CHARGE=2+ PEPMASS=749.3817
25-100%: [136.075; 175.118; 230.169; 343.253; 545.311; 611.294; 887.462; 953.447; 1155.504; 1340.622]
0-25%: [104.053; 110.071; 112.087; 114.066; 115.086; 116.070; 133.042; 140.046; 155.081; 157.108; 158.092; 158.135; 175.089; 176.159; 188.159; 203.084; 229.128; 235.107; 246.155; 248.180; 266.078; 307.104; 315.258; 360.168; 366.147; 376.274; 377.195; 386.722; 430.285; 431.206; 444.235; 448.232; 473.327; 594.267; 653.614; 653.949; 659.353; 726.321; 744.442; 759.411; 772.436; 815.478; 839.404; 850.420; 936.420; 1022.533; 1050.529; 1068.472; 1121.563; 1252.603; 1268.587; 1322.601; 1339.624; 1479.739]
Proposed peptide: (tmt)-LSDNLDYAMAR (99%)
Share of listed intensity explained: 74% | Species: Nematostella vectensis | Stretches of unproven order: none
Assigned peaks: 104.053 Imm-M | 112.087 Imm-R-NH3 | 136.075 Imm-Y | 157.108 y1-H2O | 158.092 y1-NH3 | 175.089 internal AM-CO | 175.118 y1 | 203.084 internal AM | 229.128 y2-NH3 | 230.169 whole tag | 235.107 internal YA | 246.155 y2 | 315.258 a1 | 343.253 b1 | 360.168 y3-NH3 | 366.147 internal YAM | 377.195 y3 | 430.285 b2 | 431.206 y4-NH3 | 448.232 y4 | 545.311 b3 | 594.267 y5-NH3 | 611.294 y5 | 659.353 b4 | 726.321 y6 | 744.442 a5 | 772.436 b5 | 839.404 y7 | 887.462 b6 | 936.420 y8-NH3 | 953.447 y8 | 1022.533 a7 | 1050.529 b7 | 1068.472 y9 | 1121.563 b8 | 1155.504 y10 | 1252.603 b9

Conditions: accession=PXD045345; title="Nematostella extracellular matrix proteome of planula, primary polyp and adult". Organism of origin: Nematostella vectensis. The sample: material: decellularized mesoglea (extracellular matrix). Proteins were digested with trypsin. Mass spectrometer: Q Exactive.